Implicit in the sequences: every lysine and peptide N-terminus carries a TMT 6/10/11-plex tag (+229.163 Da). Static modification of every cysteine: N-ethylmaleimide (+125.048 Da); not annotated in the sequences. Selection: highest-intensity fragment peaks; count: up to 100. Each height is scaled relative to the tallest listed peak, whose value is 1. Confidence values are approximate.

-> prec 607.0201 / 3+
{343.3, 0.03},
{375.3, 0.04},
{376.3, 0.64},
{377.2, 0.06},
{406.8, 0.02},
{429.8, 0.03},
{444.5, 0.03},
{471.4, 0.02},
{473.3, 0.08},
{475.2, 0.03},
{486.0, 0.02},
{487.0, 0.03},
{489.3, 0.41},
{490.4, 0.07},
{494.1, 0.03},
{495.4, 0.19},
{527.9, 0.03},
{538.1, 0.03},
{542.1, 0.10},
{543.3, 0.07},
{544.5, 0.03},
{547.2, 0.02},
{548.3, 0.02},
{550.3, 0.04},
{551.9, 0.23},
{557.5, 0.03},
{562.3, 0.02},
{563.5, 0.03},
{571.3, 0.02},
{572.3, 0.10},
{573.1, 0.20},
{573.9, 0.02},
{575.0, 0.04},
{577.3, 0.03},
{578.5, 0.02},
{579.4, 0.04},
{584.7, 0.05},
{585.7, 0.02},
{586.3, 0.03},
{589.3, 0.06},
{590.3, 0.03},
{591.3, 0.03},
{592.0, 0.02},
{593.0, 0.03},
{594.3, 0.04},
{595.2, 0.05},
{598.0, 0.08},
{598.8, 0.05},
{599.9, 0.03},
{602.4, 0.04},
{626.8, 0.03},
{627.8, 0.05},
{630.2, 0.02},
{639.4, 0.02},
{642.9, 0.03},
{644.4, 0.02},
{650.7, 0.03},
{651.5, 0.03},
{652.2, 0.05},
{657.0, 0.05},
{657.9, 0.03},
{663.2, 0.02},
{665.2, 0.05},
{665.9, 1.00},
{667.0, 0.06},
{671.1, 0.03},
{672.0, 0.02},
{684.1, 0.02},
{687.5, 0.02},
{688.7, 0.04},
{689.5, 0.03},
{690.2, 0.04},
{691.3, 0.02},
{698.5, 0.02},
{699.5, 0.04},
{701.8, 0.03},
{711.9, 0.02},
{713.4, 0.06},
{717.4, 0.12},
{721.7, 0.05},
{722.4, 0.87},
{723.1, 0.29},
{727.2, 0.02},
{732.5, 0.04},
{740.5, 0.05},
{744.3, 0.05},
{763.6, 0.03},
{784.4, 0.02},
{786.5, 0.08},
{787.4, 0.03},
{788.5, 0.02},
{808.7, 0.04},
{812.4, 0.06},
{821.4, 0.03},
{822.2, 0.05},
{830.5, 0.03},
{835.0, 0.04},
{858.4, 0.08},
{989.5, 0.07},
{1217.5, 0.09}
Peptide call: LTQNGDMLDLLK
Probability: 0.99
Share of listed intensity explained: 54% | Bond coverage: 8 of 11 | From protein: Dedicator of cytokinesis protein 4 (Dock4, P59764) | Residues: 578-589 | Precursor neutral mass: 1818.038 Da | Stretches of unproven order: T2-Q3, N4-D6
What each peak is: 376.3 (y1), 489.3 (y2), 602.4 (y3), 717.4 (y4), 830.5 (y5), 343.3 (b1), 572.3 (b3), 858.4 (b6), 989.5 (b7), 495.4 (b7(2+)), 551.9 (b8(2+)), 1217.5 (b9), 665.9 (b10(2+)), 722.4 (b11(2+)), 377.2 (y1 isotope), 490.4 (y2 isotope)

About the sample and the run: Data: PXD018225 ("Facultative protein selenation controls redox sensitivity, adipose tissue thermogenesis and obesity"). The material is from Mus musculus. Protein digestion was performed with trypsin. The spectra come from LTQ Orbitrap Velos, and fragmentation was by CID. The fragment scans are low resolution (about ±0.5 m/z).